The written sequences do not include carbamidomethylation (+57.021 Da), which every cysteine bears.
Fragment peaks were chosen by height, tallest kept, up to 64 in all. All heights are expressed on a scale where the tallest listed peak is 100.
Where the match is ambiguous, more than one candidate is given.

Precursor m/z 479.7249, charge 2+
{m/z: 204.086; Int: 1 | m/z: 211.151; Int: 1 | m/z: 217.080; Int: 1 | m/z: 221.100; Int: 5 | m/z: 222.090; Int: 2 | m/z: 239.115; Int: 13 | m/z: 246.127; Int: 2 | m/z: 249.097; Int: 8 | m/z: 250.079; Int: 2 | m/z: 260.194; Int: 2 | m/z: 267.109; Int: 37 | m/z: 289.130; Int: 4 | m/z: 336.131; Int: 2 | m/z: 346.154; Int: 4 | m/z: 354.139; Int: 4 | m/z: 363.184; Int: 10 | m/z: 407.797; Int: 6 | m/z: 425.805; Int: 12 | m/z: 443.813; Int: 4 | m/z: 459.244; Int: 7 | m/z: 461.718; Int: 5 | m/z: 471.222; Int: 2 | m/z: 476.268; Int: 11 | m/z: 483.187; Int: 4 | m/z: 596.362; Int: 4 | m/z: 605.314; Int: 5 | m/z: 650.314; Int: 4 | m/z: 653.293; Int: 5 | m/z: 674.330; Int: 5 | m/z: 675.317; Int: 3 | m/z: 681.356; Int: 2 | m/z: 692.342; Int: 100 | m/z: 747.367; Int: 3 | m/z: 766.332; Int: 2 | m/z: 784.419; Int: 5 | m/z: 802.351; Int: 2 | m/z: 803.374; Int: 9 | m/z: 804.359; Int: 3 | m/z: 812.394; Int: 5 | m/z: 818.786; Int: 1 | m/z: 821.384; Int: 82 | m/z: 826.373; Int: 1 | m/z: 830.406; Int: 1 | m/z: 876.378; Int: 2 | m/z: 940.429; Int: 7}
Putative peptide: HESEIGMR 99%
Modifications: none; Chemical formula: C38H63N13O14S; Precursor mass error: +1.5 ppm; Intensity explained: 80%; Measured neutral mass: 957.435 Da; Stretches of unproven order: M7-R8
Peak annotations: y6 = 692.342 | y7 = 821.384 | b2 = 267.109 | a2 = 239.115 | y4 = 476.268 | y3 = 363.184 | y7-H2O = 803.374 | b2-H2O = 249.097 | y4-NH3 = 459.244 | y5 = 605.314 | y6-H2O = 674.330 | b6 = 653.293 | b4 = 483.187 | y2-NH3 = 289.130 | y3-NH3 = 346.154 | b3 = 354.139 | y7-NH3 = 804.359 | y6-NH3 = 675.317 | b3-H2O = 336.131 | b7-H2O = 766.332 | precursor-NH3²⁺ = 471.222

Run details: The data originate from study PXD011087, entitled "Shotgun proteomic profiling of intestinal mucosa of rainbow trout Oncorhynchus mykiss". organism=Oncorhynchus mykiss. Conditions of this sample: material: posterior intestinal mucosa; treatment: mock exposure (sterile tryptic soya broth); time: 3 days post exposure; extract: FASP tryptic digest. Digestion of the proteins employed trypsin. The instrument in this experiment was TripleTOF 5600.